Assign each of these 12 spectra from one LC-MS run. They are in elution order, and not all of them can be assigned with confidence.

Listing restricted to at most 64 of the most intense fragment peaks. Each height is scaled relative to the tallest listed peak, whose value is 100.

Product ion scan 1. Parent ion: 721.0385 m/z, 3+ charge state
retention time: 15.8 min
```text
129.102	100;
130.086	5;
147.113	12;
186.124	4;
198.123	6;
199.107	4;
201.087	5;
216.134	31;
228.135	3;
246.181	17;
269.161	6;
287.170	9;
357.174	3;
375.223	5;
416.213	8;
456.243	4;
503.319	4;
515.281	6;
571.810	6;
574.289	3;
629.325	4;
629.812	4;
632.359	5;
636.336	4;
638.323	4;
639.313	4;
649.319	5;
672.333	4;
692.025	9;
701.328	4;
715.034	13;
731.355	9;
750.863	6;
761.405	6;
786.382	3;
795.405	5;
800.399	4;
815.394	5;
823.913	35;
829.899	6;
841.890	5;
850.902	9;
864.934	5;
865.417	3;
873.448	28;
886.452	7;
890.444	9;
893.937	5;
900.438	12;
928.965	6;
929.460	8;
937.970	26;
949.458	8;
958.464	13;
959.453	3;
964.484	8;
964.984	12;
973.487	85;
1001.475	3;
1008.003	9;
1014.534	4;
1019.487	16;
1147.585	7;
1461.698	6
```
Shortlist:
  QLQESQTSGDVKVEEKLDK	fairly high
Error: +1.2 ppm; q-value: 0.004; Taxon: Homo sapiens; Residues whose order the peaks leave open: Q1-T7, S8-G9, D10-V13, L17-D18
Peak identities:
129.10: y1-H2O
130.09: y1-NH3
147.11: y1
375.22: y3
503.32: y4
632.36: y5
715.03: p-H2O+++
761.41: y6
815.39: b7
829.90: b15++
893.94: b16++
959.45: b9
1008.00: b18++

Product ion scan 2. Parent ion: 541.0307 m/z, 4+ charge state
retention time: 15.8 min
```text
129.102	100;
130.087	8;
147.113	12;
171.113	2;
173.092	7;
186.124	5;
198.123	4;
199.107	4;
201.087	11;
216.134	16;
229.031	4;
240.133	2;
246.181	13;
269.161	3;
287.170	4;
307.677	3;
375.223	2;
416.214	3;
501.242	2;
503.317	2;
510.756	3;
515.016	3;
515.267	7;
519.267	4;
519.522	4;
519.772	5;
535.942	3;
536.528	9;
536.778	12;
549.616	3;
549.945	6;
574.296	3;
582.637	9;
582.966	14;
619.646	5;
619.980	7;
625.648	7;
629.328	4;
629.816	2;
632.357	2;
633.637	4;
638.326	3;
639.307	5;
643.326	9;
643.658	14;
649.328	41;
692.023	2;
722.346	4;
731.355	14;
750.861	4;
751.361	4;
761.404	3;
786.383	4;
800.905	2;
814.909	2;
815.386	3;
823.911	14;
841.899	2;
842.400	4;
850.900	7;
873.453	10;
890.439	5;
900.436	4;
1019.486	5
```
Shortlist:
  QLQESQTSGDVKVEEKLDK	fairly high
Error: +1.2 ppm; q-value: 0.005; Taxon: Homo sapiens; Residues whose order the peaks leave open: Q1-T7, S8-V13, L17-D18
Peak identities:
129.10: y1-H2O
130.09: y1-NH3
147.11: y1
307.68: y5-H2O++
375.22: y3
503.32: y4
536.53: p-H2O++++
536.78: p-H2O++++ iso1
632.36: y5
761.40: y6
815.39: b7

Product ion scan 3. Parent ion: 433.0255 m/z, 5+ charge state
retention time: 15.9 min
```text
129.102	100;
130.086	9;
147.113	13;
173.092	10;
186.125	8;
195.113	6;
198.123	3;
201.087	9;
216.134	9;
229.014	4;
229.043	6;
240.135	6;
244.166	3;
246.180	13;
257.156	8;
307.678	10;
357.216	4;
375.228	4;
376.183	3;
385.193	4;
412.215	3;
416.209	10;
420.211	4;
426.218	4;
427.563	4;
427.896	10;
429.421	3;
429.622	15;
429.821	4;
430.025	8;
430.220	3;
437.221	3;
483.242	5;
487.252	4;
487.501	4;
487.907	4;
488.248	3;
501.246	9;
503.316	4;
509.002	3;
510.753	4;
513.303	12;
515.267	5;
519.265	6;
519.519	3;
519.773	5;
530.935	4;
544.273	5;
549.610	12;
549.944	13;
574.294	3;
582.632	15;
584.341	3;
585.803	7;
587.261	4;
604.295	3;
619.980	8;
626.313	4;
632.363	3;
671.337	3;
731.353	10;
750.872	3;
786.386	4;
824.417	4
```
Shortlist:
  QLQESQTSGDVKVEEKLDK	low
Peak identities:
129.10: y1-H2O
130.09: y1-NH3
147.11: y1
307.68: y5-H2O++
357.22: y3-H2O
375.23: y3
429.42: p-H2O^5
429.62: p-NH3^5
429.82: p-NH3^5 iso1
430.03: p-NH3^5 iso2
503.32: y4
632.36: y5

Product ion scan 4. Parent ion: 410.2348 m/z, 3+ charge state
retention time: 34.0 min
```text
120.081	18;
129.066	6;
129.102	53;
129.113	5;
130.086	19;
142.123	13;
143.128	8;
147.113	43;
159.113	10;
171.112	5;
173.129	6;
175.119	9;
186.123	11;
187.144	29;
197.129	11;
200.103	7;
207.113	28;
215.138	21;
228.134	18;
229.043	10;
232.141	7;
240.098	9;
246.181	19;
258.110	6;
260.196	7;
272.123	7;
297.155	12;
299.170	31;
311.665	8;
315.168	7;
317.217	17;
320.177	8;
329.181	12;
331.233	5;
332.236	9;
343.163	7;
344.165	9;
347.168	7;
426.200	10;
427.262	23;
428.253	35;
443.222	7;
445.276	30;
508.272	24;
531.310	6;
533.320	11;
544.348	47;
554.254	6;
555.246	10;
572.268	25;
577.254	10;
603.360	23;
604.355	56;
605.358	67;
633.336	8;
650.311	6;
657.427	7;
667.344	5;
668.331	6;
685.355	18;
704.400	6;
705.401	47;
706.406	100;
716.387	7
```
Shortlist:
  GKEQELVQAVK	high
Error: +0.2 ppm; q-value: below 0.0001; Taxon: Homo sapiens; Residues whose order the peaks leave open: G1-K2
Peak identities:
129.10: y1-H2O
130.09: y1-NH3
147.11: y1
159.11: y3++
186.12: b2
246.18: y2
297.16: b3-H2O
299.17: int(VQA)
315.17: b3
317.22: y3
426.20: b4-NH3
428.25: y4-NH3
443.22: b4
445.28: y4
544.35: y5
554.25: b5-H2O
555.25: b5-NH3
572.27: b5
657.43: y6
667.34: b6-H2O
668.33: b6-NH3
685.36: b6

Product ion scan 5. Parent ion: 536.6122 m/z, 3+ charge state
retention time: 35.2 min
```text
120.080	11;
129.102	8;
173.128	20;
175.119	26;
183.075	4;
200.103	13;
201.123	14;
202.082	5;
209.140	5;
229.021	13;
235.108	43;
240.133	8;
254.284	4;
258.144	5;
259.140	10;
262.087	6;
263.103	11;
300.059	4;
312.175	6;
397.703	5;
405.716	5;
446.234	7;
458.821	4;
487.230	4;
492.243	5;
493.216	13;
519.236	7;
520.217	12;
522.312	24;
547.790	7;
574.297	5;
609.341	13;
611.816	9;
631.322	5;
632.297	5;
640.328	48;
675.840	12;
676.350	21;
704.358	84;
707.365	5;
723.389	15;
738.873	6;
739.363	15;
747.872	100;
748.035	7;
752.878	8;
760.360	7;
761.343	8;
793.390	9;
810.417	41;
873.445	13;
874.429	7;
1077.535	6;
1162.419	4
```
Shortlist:
  LSGAGGAGGFRSQSLSR	fairly high
Error: -1.7 ppm; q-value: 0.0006; Taxon: Homo sapiens; Residues whose order the peaks leave open: G6-A7, G8-S16
Peak identities:
120.08: immonium F
173.13: a2
175.12: y1
201.12: b2
240.13: b3-H2O
258.14: b3
547.79: y10++
574.30: y11-H2O++
611.82: y12++
631.32: y13-H2O++
640.33: y13++
675.84: y14++
704.36: y15++
738.87: y16-H2O++
739.36: y16-NH3++
747.87: y16++
1077.54: y10-NH3

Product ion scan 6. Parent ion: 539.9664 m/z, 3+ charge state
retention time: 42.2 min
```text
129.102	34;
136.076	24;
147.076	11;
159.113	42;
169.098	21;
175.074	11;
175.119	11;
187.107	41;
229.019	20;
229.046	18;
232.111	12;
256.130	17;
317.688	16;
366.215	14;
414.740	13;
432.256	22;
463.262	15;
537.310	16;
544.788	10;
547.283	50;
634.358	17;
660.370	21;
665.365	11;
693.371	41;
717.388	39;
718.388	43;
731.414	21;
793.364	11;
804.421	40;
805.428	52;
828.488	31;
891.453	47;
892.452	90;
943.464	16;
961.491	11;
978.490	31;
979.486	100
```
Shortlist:
  ERAPPAAPPPPPAPPR	fairly high
Error: -0.8 ppm; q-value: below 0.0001; Taxon: Homo sapiens; Residues whose order the peaks leave open: E1-A7, P12-P15
Peak identities:
175.12: y1
317.69: y6++
366.22: y7++
414.74: y8++
463.26: y9++
537.31: y5
634.36: y6
693.37: b7
731.41: y7
828.49: y8
Further peaks fit a co-eluting peptide: VSSSGLDSLGR/2 at m/z 539.28, with b2 187.11, y4 432.26, y5 547.28, y6 660.37, y7 717.39, y8 804.42, y9 891.45, y10 978.49

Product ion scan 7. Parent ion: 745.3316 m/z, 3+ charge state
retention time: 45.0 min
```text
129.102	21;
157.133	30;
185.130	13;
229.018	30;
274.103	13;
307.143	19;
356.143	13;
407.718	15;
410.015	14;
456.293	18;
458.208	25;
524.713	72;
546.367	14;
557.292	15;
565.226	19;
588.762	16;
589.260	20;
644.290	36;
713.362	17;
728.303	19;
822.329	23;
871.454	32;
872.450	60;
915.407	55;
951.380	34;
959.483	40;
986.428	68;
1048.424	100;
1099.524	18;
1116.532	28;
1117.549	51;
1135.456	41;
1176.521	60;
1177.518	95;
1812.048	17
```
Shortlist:
  KAEDIENDALSPEEQEEC(+57.02)K	high
Error: +1.7 ppm; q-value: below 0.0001; Taxon: Homo sapiens; Residues whose order the peaks leave open: K1-I5, E6-D8, A9-L10, E14-Q15, C18-K19
Peak identities:
129.10: y1-H2O
157.13: int(AL-CO)
185.13: int(AL)
307.14: y2
356.14: int(PEE)
458.21: b8++
524.71: y8++
557.29: b5
565.23: y4
822.33: y6
915.41: b8
951.38: y7
1048.42: y8
1099.52: b10
1135.46: y9

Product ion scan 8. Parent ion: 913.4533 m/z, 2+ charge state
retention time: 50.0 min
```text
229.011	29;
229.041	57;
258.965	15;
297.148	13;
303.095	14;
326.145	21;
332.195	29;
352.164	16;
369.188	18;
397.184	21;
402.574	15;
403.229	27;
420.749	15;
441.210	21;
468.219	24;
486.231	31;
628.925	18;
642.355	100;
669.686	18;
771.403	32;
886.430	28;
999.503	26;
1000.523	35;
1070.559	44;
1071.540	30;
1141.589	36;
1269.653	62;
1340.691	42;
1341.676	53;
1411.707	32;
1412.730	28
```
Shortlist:
  GAGSAAAAGAAALDEPAAAGQK	high
Error: -2.5 ppm; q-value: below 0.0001; Taxon: Homo sapiens; Residues whose order the peaks leave open: G1-A6, G9-A10, P16-A18, G20-K22
Peak identities:
326.15: b5-H2O
332.20: y3
397.18: b6-H2O
403.23: y4
468.22: b7-H2O
486.23: b7
642.36: y7
771.40: y8
886.43: y9
999.50: y10
1070.56: y11
1141.59: y12
1269.65: y14
1340.69: y15
1411.71: y16

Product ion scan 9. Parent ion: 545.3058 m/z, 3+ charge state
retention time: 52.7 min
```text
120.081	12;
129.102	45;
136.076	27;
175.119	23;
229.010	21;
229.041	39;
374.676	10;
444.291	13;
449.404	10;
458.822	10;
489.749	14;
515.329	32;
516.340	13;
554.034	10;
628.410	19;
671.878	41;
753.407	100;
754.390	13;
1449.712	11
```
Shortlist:
  KYQDRDSLIAGVIR	fairly high
Error: +0.5 ppm; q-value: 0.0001; Taxon: Homo sapiens; Residues whose order the peaks leave open: Q3-L8, G11-I13
Peak identities:
136.08: immonium Y
175.12: y1
444.29: y4
515.33: y5
628.41: y6
671.88: y12++
753.41: y13++

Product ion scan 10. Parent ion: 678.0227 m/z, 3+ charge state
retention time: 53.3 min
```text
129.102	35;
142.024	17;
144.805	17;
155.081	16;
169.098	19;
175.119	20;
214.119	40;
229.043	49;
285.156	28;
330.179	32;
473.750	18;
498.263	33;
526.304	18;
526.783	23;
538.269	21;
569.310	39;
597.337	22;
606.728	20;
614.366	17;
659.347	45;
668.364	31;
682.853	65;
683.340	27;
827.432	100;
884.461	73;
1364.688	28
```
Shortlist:
  AAAAAAAAVPSAGPAGPAPTSAAGR	fairly high
Error: -1.7 ppm; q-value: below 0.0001; Taxon: Homo sapiens; Residues whose order the peaks leave open: P10-G13, P14-A15, P17-A18, P19-G24
Peak identities:
155.08: int(GP)
169.10: int(PA)
175.12: y1
214.12: b3
285.16: b4
330.18: y7++
498.26: b7
526.78: y12++
569.31: b8
659.35: y7
668.36: b9
682.85: y16++
827.43: y9
884.46: y10
1364.69: y16

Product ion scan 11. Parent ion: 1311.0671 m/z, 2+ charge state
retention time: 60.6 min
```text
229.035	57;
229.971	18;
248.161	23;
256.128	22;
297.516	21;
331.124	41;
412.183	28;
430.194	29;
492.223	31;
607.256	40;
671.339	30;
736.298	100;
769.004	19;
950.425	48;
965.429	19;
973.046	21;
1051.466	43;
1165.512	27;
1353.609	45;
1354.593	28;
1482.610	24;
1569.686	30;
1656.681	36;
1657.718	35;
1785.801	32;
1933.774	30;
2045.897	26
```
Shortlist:
  SSSSVQLM(+15.99)ESSESTNTTIEDEDTK	fairly high
Error: +0.6 ppm; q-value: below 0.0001; Taxon: Homo sapiens; Residues whose order the peaks leave open: S1-Q6, L7-E9, S11-E12, S13-T14, T17-I18, E21-D22, T23-K24
Peak identities:
248.16: y2
331.12: b4-H2O
430.19: b5-H2O
492.22: y4
607.26: y5
671.34: b7-H2O
736.30: y6
950.43: y8
965.43: b9
1051.47: y9
1165.51: y10
1353.61: y12
1569.69: y14
1656.68: y15
2045.90: y18

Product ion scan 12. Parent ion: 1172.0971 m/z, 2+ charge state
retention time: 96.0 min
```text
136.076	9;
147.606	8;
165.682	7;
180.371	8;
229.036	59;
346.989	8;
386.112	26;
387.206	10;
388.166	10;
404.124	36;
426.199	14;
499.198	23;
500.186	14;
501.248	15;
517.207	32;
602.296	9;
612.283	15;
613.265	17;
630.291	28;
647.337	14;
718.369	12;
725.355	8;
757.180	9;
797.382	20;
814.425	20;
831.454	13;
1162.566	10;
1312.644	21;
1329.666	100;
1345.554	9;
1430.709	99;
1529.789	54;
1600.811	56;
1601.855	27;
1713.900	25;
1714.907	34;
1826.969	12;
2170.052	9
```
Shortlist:
  ENC(+57.02)LILAVTPANTDLANSDALK	fairly high
Error: +0.4 ppm; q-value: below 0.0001; Taxon: Homo sapiens; Residues whose order the peaks leave open: E1-C3, P10-D14, N17-K22
Peak identities:
386.11: b3-H2O
387.21: int(C(+57.02)LI)
388.17: int(NC(+57.02)L)
404.12: b3
499.20: b4-H2O
500.19: b4-NH3
501.25: int(NC(+57.02)LI)
517.21: b4
602.30: a5
612.28: b5-H2O
613.27: b5-NH3
630.29: b5
647.34: y6
718.37: y7
725.36: b6-H2O
797.38: b7-NH3
814.43: b7
831.45: y8
1312.64: y13-NH3
1329.67: y13
1430.71: y14
1529.79: y15
1600.81: y16
1713.90: y17
1714.91: y17 iso1
1826.97: y18

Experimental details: Organism(s): Homo sapiens. Conditions of this sample: material: frontal cortex; clinical group: Alzheimer's disease. Protein cleavage by trypsin. Recorded with HCD fragmentation (instrument: Orbitrap Eclipse).